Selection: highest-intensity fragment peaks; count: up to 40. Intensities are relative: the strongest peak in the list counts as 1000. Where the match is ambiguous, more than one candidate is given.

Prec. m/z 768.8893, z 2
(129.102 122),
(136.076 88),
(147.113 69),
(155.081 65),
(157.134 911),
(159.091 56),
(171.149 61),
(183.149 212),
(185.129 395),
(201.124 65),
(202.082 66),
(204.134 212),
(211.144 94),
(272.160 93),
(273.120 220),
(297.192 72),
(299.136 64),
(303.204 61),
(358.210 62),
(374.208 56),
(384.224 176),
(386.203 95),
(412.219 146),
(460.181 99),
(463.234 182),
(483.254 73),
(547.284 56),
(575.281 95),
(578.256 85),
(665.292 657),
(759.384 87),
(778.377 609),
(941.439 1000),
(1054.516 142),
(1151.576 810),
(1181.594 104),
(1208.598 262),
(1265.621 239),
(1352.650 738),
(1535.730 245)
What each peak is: {"y1-H2O": 129.102, "Y immonium": 136.076, "y1": 147.113, "int. GP": 155.081, "a2": 157.134, "int. PI-CO": 183.149, "b2": 185.129, "int. IS": 201.124, "int. SGG": 202.082, "y2": 204.134, "int. PI": 211.144, "b3": 272.160, "int. SGGP": 299.136, "y3": 303.204, "a5": 358.210, "int. PIY": 374.208, "b5": 386.203, "y4": 463.234, "b6": 483.254, "y5": 578.256, "y6": 665.292, "y7": 778.377, "y8": 941.439, "y9": 1054.516, "y10": 1151.576, "y11": 1208.598, "y12": 1265.621, "y13": 1352.650}
Candidates:
1) AISGGPIYISDC[+57.0215]VGK [0.99]
PTMs: carbamidomethylation on C12
Molecular formula: C67H109N17O22S
Share of listed intensity explained: 84%
Stretches of unproven order: A1-I2

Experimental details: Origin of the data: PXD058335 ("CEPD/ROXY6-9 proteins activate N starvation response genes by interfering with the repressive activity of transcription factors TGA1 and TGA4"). In terms of species, the sample is from Arabidopsis thaliana. Sample details: strain: Col-0; material: root; treatment: biotin 150 µM, 1 h; extract: streptavidin pull-down of biotinylated proteins. The protein sample was treated with trypsin for digestion. Acquisition instrument: Q Exactive HF. The software merged each recognised isotope cluster into one peak at charge 1.